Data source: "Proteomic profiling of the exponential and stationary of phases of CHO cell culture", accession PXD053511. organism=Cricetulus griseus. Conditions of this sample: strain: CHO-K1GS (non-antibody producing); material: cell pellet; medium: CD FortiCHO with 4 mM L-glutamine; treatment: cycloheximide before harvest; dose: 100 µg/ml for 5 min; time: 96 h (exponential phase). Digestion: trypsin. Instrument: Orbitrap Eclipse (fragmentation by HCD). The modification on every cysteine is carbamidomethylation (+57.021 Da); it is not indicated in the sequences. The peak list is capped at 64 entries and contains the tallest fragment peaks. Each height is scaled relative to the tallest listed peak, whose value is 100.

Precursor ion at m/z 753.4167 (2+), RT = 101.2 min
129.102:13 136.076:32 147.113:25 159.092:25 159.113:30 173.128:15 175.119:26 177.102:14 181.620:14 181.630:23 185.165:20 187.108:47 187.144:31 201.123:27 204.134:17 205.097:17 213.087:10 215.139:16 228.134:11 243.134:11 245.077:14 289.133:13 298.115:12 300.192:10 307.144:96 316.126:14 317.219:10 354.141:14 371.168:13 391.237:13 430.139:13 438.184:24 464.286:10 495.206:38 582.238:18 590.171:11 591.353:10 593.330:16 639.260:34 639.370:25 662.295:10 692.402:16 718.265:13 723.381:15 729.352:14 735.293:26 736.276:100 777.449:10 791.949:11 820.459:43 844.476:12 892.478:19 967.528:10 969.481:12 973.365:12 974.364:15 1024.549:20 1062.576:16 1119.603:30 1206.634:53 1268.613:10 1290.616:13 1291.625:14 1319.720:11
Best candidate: SVLSGGLDALEFIGK (0.85); else SVISGGLDALEFIGK (0.10)
I/L variants: identical fragment masses.
Modifications: none
Precursor mass error: +3.4 ppm
Observed mass: 1504.819 Da
Residues whose order the peaks leave open: S1-V2, G6-L7, A9-L10
Ion assignments (first sequence):
129.102 13 y1-18
136.076 32 none
147.113 25 y1
159.092 25 none
159.113 30 a2
173.128 15 none
175.119 26 none
177.102 14 none
181.620 14 none
181.630 23 none
185.165 20 none
187.108 47 b2
187.144 31 none
201.123 27 none
204.134 17 y2
205.097 17 none
213.087 10 none
215.139 16 none
228.134 11 internal-GGL
243.134 11 none
245.077 14 none
289.133 13 none
298.115 12 none
300.192 10 b3
307.144 96 none
316.126 14 none
317.219 10 y3
354.141 14 none
371.168 13 none
391.237 13 none
430.139 13 none
438.184 24 none
464.286 10 y4
495.206 38 none
582.238 18 none
590.171 11 none
591.353 10 none
593.330 16 y5
639.260 34 none
639.370 25 none
662.295 10 none
692.402 16 none
718.265 13 none
723.381 15 none
729.352 14 none
735.293 26 none
736.276 100 none
777.449 10 y7
791.949 11 none
820.459 43 none
844.476 12 none
892.478 19 y8
967.528 10 none
969.481 12 none
973.365 12 none
974.364 15 none
1024.549 20 none
1062.576 16 y10
1119.603 30 y11
1206.634 53 y12
1268.613 10 none
1290.616 13 none
1291.625 14 none
1319.720 11 y13